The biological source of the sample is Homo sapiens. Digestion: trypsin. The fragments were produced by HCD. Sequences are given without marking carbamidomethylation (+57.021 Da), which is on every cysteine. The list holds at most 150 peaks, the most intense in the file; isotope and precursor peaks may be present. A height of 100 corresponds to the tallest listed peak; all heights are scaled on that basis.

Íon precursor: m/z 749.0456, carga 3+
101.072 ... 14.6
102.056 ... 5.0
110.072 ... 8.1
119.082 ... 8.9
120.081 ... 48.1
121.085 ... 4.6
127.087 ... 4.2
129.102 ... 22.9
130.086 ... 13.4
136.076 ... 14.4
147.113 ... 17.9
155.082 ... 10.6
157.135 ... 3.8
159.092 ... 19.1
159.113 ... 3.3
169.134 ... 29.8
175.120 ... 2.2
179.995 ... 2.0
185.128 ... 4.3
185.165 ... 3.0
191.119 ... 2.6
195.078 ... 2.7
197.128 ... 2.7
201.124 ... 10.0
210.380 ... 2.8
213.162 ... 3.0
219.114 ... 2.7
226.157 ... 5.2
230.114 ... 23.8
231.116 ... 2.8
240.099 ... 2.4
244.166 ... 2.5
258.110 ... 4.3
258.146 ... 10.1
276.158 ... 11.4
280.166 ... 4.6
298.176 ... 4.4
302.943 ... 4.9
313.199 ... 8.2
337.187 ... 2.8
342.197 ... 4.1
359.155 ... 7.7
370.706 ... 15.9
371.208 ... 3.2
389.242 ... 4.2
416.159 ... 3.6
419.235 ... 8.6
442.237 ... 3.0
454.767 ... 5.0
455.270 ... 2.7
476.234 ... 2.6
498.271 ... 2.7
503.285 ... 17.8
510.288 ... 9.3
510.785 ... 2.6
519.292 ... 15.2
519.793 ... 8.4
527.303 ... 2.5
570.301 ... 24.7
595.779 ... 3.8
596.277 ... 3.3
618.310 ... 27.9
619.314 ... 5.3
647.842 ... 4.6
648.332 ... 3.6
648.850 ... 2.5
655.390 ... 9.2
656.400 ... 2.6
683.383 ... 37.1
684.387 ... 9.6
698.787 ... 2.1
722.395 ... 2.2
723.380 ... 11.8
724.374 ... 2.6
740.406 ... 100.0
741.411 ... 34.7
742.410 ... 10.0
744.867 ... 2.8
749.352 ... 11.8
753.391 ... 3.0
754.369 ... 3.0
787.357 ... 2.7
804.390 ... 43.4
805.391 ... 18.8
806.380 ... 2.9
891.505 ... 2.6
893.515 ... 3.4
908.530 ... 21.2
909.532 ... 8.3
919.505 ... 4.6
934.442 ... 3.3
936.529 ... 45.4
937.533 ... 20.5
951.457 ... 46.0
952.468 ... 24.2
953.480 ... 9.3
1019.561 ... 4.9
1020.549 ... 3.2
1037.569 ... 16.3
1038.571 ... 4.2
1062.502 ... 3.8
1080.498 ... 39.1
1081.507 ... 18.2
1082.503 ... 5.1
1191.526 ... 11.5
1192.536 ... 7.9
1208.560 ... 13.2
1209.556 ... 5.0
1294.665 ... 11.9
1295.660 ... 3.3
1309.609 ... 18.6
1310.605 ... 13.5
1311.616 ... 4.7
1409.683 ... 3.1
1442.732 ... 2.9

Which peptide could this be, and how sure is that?
1. (+43.01)-LREQLGPVTQEFWDNLEK [0.99]

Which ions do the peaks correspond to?
101.072 = imm Q; 102.056 = imm E; 120.081 = imm F; 121.085 = imm F+i; 127.087 = internal GP-CO; 129.102 = a1; 130.086 = y1-NH3; 147.113 = y1; 155.082 = internal GP; 159.092 = imm W; 169.134 = internal PV-CO; 197.128 = internal PV; 201.124 = internal VT; 230.114 = internal TQ; 231.116 = internal TQ+i; 240.099 = internal EQ-H2O; 258.110 = internal EQ; 258.146 = y2-H2O; 276.158 = y2; 280.166 = internal PVT-H2O; 298.176 = internal PVT; 313.199 = b2; 342.197 = b5^2; 359.155 = internal TQE; 370.706 = b6^2; 371.208 = b6^2+i; 389.242 = y3; 416.159 = internal WDN; 419.235 = b7^2; 442.237 = b3; 476.234 = y7^2; 503.285 = y4; 510.288 = b9-H2O^2; 510.785 = b9-H2O^2+i; 519.292 = b9^2; 519.793 = b9^2+i; 570.301 = b4; 595.779 = y9-H2O^2; 596.277 = y9-H2O^2+i; 618.310 = y5; 619.314 = y5+i; 647.842 = b11^2; 655.390 = a5; 683.383 = b5; 684.387 = b5+i; 722.395 = b6-H2O; 723.380 = b6-NH3; 740.406 = b6; 741.411 = b6+i; 742.410 = b6+2i; 787.357 = y6-NH3; 804.390 = y6; 805.391 = y6+i; 908.530 = a8; 909.532 = a8+i; 919.505 = b8-NH3; 934.442 = y7-NH3; 936.529 = b8; 937.533 = b8+i; 951.457 = y7; 952.468 = y7+i; 1019.561 = b9-H2O; 1020.549 = b9-NH3; 1037.569 = b9; 1038.571 = b9+i; 1062.502 = y8-H2O; 1080.498 = y8; 1081.507 = y8+i; 1082.503 = y8+2i; 1191.526 = y9-NH3; 1192.536 = y9-NH3+i; 1208.560 = y9; 1209.556 = y9+i; 1294.665 = b11; 1295.660 = b11+i; 1309.609 = y10; 1310.605 = y10+i; 1311.616 = y10+2i

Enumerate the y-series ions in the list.
y1, y2, y3, y4, y5, y6, y7, y8, y9 and y10.

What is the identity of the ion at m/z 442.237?
m/z 442.237 is b3: the first 3 residues (LRE), charge 1+.